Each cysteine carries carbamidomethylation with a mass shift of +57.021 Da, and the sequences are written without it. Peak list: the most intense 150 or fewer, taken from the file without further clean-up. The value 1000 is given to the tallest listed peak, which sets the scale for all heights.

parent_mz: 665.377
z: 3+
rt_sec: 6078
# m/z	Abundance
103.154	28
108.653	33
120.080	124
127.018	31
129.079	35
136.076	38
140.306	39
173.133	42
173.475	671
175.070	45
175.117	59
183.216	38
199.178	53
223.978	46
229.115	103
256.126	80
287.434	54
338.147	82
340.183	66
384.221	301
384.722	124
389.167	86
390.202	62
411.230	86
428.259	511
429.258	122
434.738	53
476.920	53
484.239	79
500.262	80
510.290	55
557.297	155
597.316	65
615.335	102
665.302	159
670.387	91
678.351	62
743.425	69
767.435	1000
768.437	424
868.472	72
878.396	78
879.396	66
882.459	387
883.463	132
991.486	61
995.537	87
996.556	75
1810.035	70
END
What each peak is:
175.117 → y1
428.259 → y4
557.297 → y5
670.387 → y6
767.435 → y7
384.221 → y7(2+)
882.459 → y8
995.537 → y9
175.070 → b2
389.167 → b4
615.335 → b6
411.230 → y4-NH3
256.126 → b3-H2O
484.239 → b5-H2O
597.316 → b6-H2O
868.472 → b9-H2O
229.115 → DL internal
340.183 → PLE internal
384.722 → y7(2+)+i
429.258 → y4+i
768.437 → y7+i
883.463 → y8+i
Top hit: SSVDLLLTGLLDPLEPGVR 99%
Modified residues: none | Elemental formula: C89H152N22O29 | Cleavages seen: 10 of 18 | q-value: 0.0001 | Neutral mass: 1993.109 Da

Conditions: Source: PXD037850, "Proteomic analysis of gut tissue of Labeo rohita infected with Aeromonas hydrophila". Sampled organism(s): Labeo rohita. Sample conditions: material: intestine tissue; treatment: vehicle (PBS injection); time: 48 hours post infection. The proteins underwent trypsin digestion. MS/MS on Orbitrap Fusion, fragmentation by HCD.